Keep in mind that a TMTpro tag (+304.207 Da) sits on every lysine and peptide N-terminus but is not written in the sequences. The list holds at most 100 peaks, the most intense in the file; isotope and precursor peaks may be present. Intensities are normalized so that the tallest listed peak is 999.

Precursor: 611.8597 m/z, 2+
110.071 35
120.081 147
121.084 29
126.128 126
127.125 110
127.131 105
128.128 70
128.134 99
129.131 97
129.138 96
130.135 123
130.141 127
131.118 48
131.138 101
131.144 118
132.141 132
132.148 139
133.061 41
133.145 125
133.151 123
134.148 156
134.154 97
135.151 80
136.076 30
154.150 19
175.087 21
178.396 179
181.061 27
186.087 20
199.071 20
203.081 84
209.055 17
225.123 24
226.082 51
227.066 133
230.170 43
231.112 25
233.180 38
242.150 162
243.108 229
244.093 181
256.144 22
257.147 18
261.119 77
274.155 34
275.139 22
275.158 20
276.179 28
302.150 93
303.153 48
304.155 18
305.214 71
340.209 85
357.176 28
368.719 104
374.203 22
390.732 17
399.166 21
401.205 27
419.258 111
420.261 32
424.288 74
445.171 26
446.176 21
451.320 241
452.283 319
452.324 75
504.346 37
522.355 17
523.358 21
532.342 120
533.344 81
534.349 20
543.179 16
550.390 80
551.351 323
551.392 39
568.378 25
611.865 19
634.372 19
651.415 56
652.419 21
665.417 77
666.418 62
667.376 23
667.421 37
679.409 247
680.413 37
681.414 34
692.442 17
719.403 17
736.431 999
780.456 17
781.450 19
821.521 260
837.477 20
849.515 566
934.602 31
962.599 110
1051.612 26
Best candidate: FVQGLLQN (confident)
PTMs: only the fixed ones
Calculated monoisotopic mass: 1221.7042 Da
Mass error: +0.5 ppm
Explained intensity: 69%
Bonds covered: 6 of 7
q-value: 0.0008
Measured neutral mass: 1221.705 Da
Peptide ends: one end was not made by the enzyme
Residues the ladder does not order: Q7-N8
Marked peaks:
736.431  b4
849.515  b5
551.351  b2
452.283  b1
821.521  a5
679.409  b3
243.108  y2-H2O
244.093  y2-NH3
242.150  int LQ
134.148  tag reporter
120.081  imm(F)
132.148  tag reporter
132.141  tag reporter
130.141  tag reporter
126.128  tag reporter
133.145  tag reporter
133.151  tag reporter
130.135  tag reporter
131.144  tag reporter
127.125  tag reporter
962.599  b6
127.131  tag reporter
131.138  tag reporter
128.134  tag reporter
134.154  tag reporter
129.131  tag reporter
129.138  tag reporter
135.151  tag reporter
261.119  y2
424.288  a1
305.214  cleaved tag
128.128  tag reporter
651.415  a3
680.413  b3 isotope
934.602  a6
121.084  imm(F) isotope
357.176  y3-NH3
374.203  y3
652.419  a3 isotope
523.358  a2
186.087  int QG
719.403  b4-NH3

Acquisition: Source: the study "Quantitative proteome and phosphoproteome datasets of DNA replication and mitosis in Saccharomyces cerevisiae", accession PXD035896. Organism(s): Saccharomyces cerevisiae. Experimental condition: strain: W303; material: cells; genotype: wild type; medium: YEPD (yeast extract, peptone, glucose); method: TMT isobaric labelling. Cleaved with trypsin. The fragmentation method was HCD.